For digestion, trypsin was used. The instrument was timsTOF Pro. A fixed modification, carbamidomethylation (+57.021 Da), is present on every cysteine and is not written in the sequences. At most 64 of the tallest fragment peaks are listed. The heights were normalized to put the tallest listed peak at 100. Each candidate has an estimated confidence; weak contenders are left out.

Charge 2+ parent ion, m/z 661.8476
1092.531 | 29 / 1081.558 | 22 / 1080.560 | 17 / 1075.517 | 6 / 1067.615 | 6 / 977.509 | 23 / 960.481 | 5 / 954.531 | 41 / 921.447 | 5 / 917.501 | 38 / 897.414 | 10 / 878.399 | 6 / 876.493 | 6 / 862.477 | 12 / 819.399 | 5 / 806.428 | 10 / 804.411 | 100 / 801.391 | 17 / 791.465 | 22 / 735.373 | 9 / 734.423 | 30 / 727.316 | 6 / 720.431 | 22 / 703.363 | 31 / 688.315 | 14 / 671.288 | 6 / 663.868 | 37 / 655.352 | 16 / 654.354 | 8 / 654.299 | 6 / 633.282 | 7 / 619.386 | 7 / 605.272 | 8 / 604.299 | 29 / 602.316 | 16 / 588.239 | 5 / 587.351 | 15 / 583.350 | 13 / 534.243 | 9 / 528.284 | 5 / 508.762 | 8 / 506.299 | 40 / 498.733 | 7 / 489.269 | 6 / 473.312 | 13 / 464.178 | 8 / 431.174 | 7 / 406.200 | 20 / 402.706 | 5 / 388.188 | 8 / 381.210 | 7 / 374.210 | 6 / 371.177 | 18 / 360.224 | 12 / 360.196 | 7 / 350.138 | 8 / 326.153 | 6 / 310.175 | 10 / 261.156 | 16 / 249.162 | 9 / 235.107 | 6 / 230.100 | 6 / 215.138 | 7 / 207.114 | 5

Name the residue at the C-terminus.
Lysine [K].

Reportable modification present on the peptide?
None.

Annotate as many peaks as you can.
804.411 is y7+ | 917.501 is y8+ | 703.363 is y6+ | 604.299 is y5+ | 1081.558 is y9+ M+1 | 406.200 is b3+ | 1080.560 is y9+ | 602.316 is b5-H2O+ | 261.156 is y2+ | 388.188 is b3-H2O+ | 215.138 is a2+ | 489.269 is y4+ | 402.706 is y7++

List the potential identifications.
{"EIYITVDDINK": "firm, 99%"}

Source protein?
Heat shock protein 83 (VCS650_LOCUS16767, A0A814JK12, Adineta steineri), residues 128 to 138; it is shared, with other genes numbering 5.

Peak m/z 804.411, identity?
At m/z 804.411 the ion is y7+, which denotes the last 7 residues (TVDDINK), charge 1+.

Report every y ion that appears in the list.
y2, y4, y5, y6, y7, y8 and y9.

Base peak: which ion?
m/z 804.411 is due to y7+, that is, the last 7 residues (TVDDINK), charge 1+.